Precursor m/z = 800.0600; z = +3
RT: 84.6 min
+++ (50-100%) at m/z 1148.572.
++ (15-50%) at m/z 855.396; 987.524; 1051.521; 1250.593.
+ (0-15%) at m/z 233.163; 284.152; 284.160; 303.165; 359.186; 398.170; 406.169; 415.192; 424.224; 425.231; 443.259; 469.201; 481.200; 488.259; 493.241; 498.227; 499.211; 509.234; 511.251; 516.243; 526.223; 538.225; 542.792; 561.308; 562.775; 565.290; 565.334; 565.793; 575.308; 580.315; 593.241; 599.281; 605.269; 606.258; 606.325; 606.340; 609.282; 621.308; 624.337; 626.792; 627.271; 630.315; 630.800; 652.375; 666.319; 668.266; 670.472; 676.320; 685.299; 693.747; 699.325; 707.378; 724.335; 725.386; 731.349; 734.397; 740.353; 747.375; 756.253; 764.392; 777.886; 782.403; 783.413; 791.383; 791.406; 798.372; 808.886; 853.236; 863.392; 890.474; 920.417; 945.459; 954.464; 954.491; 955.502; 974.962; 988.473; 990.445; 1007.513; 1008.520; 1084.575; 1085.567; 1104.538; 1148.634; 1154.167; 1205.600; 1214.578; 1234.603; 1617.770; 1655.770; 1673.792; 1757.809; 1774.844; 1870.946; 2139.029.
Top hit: IFYSITGPGADQPPVGLFTM(+15.99)DR (99%)
Formula: C109H164N26O33S
Monoisotopic mass: 2397.1675 Da
Intensity explained: 63%
Backbone bonds with an ion: 13 of 21
Order not shown by the fragments: I1-Y3, P8-A10, D11-Q12, T19-R22
Ion assignments: 233.163 [a2+]; 398.170 [internal-FYS]; 424.224 [b3+]; 469.201 [internal-PGADQ]; 493.241 [b4-H2O+]; 511.251 [b4+]; 538.225 [y4+]; 606.325 [b5-H2O+]; 624.337 [b5+]; 668.266 [y5-NH3+]; 685.299 [y5+]; 707.378 [b6-H2O+]; 725.386 [b6+]; 764.392 [b7-H2O+]; 782.403 [b7+]; 798.372 [y6+]; 808.886 [y15++]; 855.396 [y7+]; 890.474 [y8-CH4SO+]; 954.464 [y8+]; 987.524 [y9-CH4SO+]; 1007.513 [b10+]; 1008.520 [b10+ M+1]; 1051.521 [y9+]; 1084.575 [y10-CH4SO+]; 1104.538 [b11-H2O+]; 1148.572 [y10+]; 1250.593 [b12+]; 1655.770 [y16-H2O+]; 1673.792 [y16+]; 1757.809 [y17-NH3+]; 1774.844 [y17+]

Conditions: The protease here was trypsin. Acquired on timsTOF Pro.